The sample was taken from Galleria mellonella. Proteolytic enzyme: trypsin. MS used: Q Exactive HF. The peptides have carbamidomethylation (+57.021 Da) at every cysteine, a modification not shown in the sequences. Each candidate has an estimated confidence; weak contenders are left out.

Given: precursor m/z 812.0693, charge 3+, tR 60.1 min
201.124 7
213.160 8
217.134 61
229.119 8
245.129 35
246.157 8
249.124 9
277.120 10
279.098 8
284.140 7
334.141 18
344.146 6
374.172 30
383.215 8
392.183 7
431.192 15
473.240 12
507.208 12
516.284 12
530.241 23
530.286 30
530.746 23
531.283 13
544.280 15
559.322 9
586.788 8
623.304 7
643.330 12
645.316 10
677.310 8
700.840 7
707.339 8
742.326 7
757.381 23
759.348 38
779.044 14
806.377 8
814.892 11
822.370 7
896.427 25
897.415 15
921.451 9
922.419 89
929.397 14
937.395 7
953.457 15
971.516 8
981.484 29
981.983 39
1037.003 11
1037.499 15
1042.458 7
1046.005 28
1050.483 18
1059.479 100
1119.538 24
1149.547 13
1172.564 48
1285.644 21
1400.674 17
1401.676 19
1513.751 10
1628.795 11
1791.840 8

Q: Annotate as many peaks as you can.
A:
246.157	y2
383.215	y3
530.286	y4
645.316	y5
759.348	y6
922.419	y7
1059.479	y8
530.241	y8(2+)
1172.564	y9
586.788	y9(2+)
1285.644	y10
643.330	y10(2+)
1400.674	y11
700.840	y11(2+)
1513.751	y12
757.381	y12(2+)
1628.795	y13
814.892	y13(2+)
1791.840	y14
896.427	y14(2+)
981.484	y16(2+)
1046.005	y17(2+)
1119.538	y18(2+)
779.044	y19(3+)
473.240	b4
921.451	b8
1149.547	b10
742.326	y6-NH3
1042.458	y8-NH3
1037.003	y17-H2O(2+)
1037.499	y17-NH3(2+)
201.124	int. DL-CO
217.134	int. PF-CO
229.119	int. DL
245.129	int. PF
249.124	int. FE-CO
277.120	int. FE
279.098	int. YD
334.141	int. FEG
344.146	int. DLD
374.172	int. PFE
392.183	int. LYD
431.192	int. PFEG
507.208	int. YDLD
544.280	int. PFEGL
707.339	int. PFEGLY
530.746	y8(2+) isotope
981.983	y16(2+) isotope
1401.676	y11 isotope

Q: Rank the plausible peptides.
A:
- VPFEGLYDLDIIHYNDFHAR (high, 99%)